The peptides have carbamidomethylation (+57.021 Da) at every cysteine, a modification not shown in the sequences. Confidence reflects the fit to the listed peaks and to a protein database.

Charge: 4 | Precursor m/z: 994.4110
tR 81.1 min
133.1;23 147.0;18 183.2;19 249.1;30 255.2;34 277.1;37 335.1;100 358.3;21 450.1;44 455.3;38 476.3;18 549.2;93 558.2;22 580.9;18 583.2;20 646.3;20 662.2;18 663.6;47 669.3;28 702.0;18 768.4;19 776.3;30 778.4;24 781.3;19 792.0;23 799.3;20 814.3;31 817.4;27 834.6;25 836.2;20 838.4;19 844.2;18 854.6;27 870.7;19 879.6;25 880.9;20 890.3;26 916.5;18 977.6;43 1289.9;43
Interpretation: EFVCSGHQSFM(+15.99)APSCSVLHCPAACTCSNNIVDCR
Match confidence: fairly confident
Not ruled out: none
Formula: C160H248N50O55S7
Monoisotopic mass: 3973.6191 Da
Precursor error: -1.1 ppm
Bonds covered: 11 of 33
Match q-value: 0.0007
From protein: Slit homolog 2 protein (Slit2, Q9R1B9)
Position in protein: 254-287
Protein's organism: Mus musculus
Stretches of unproven order: E1-F2, V3-H7, Q8-M11, P13-A22, A23-C26, N29-I30, C33-R34
Annotated peaks: {"335.1": "y2", "450.1": "y3", "549.2": "y4", "776.3": "y6", "890.3": "y7", "977.6": "y8", "1289.9": "y22++", "277.1": "b2", "817.4": "b7", "663.6": "b11++", "836.2": "b22+++", "799.3": "b7-H2O", "249.1": "a2", "662.2": "y5 or b6-H2O"}

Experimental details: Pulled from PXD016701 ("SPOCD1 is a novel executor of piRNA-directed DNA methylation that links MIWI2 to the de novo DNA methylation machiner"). The material is from Mus musculus. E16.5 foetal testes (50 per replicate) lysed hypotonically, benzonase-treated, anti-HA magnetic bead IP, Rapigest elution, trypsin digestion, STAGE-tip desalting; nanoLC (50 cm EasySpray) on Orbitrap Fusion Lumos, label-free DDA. Recorded for this sample: material: foetal testis; time: embryonic day 16.5; genotype: wild type; treatment: benzonase; extract: anti-HA immunoprecipitation. Protein cleavage by trypsin. For these measurements the instrument was Orbitrap Fusion Lumos and fragmentation was done by HCD. The fragment scans are low resolution (about ±0.5 m/z).